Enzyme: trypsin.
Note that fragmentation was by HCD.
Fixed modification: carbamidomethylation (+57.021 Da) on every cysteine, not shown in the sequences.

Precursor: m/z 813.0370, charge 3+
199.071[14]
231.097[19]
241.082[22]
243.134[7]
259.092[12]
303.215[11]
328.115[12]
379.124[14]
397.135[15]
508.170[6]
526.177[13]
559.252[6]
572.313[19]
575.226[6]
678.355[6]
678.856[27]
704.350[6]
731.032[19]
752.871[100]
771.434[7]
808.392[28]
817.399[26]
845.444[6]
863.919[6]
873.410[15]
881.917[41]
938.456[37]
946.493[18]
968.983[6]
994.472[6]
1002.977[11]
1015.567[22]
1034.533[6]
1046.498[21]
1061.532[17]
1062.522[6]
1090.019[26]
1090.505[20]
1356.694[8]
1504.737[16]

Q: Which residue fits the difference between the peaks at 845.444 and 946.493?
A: Gap 101.049: threonine (T), residue mass 101.048.

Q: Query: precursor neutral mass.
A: In daltons, 2436.089, from (m/z − 1.00728) × 3.

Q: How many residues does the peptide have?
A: 22 amino acid residues.

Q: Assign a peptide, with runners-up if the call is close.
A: EESSELEQ[+0.9840]PFAQDTSSVGPDRK [0.99]

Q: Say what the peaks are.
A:
- y2, 303.215
- y5, 572.313
- y8, 845.444
- y9, 946.493
- y10, 1061.532
- y13++, 704.350
- y14, 1504.737
- y14++, 752.871
- y15++, 817.399
- y16++, 881.917
- y17++, 938.456
- y18++, 1002.977
- y19++, 1046.498
- y20++, 1090.019
- b2, 259.092
- y15-H2O++, 808.392
- y16-NH3++, 873.410
- y18-NH3++, 994.472
- b2-H2O, 241.082
- b3-H2O, 328.115
- a2, 231.097
- internal EL, 243.134
- internal PFAQD, 559.252

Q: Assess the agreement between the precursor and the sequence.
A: Since the calculated m/z is 813.0382, the error works out to -1.5 ppm.

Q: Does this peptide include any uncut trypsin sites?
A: The missed-cleavage count is 1, with no cut after R21.